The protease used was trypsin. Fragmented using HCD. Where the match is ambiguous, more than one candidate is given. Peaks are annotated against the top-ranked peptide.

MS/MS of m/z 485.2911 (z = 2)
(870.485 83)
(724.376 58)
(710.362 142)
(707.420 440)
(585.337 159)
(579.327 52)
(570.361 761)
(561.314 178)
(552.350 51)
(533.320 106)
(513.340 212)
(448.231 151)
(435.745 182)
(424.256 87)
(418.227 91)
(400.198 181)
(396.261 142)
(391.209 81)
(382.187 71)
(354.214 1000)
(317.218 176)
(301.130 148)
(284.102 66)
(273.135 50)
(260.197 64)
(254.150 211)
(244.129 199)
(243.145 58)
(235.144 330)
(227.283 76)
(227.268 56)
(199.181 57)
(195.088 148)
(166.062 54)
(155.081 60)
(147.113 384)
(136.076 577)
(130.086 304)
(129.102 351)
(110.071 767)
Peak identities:
354.214: y3-H2O
254.150: b3-H2O
244.129: y2
585.337: y5
Rank 1: GTLIVNKPQ - 45%
Measured neutral mass: 968.568 Da